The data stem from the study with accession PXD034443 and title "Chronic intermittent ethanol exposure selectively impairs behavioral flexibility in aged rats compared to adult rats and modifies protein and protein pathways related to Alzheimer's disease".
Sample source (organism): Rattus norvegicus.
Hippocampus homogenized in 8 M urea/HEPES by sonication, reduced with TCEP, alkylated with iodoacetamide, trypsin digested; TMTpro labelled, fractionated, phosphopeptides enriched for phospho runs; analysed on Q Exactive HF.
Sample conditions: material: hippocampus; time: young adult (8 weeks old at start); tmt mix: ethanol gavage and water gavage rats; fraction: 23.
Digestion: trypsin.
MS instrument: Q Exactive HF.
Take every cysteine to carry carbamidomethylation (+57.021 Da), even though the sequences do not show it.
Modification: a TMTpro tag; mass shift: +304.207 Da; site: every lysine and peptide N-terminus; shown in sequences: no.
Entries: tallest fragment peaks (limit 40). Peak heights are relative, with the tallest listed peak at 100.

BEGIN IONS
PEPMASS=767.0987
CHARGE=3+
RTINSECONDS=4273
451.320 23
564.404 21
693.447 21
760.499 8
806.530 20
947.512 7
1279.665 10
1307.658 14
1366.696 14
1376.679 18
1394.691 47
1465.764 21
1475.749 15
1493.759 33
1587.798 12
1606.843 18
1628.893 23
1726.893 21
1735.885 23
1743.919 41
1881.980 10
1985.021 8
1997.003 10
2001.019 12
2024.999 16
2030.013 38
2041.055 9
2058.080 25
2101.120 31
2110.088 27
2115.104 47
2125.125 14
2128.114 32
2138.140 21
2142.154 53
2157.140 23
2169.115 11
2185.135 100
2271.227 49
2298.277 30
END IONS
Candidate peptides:
1. IRDEELSCSVLELK 99%
Elemental formula: C87[13C]14H173N21[15N]4O32S
Precursor mass error: -0.3 ppm
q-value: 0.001
Protein: Serine protease inhibitor A3K (Serpina3k, P05545)
Precursor neutral mass: 2298.274 Da
Peptide ends: one end was not made by the enzyme
Order not fixed by the main ion series: R2-E5, L6-C8
Matched peaks: 451.320 y1, 564.404 y2, 693.447 y3, 806.530 y4, 1881.980 y13, 947.512 b5, 1307.658 b8, 1394.691 b9, 1493.759 b10, 1606.843 b11, 1735.885 b12, 1376.679 b9-H2O, 1475.749 b10-H2O, 1279.665 a8, 1366.696 a9, 1465.764 a10